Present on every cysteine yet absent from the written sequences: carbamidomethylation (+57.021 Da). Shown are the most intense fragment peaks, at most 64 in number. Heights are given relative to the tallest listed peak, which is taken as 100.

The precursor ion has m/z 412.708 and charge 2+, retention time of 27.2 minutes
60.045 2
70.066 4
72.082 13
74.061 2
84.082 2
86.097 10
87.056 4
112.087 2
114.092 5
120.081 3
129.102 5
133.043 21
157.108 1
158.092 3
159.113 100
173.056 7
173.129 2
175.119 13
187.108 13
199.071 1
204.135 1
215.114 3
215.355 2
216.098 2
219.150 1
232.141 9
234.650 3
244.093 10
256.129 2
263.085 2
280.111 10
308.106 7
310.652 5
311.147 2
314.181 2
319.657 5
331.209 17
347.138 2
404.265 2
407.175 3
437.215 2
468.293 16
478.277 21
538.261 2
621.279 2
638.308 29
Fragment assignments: 175.119 y1, 232.141 y2, 331.209 y3, 478.277 y4, 638.308 y5, 319.657 y5^2, 187.108 b2, 347.138 b3, 157.108 y1-18, 158.092 y1-17, 215.114 y2-17, 314.181 y3-17, 621.279 y5-17, 311.147 y5-17^2, 60.045 a1, 159.113 a2, 280.111 CF-28 internal, 308.106 CF internal, 407.175 VCF internal, 72.082 imm V, 112.087 imm R-17, 120.081 imm F, 133.043 imm C(cam)
Ranked matches:
1. SVCFVGR: firm, 99%
Modifications: only the fixed ones
Chemical formula: C35H57N11O10S
Theoretical neutral mass: 823.4011 Da
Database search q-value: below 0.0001
Taxon: Frankia alni
Residues whose order the peaks leave open: S1-V2

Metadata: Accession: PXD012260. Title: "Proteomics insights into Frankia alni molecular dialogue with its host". Derived from Frankia alni ACN14a. The sample: strain: ACN14a. Protein digestion was performed with trypsin. The data come from Q Exactive.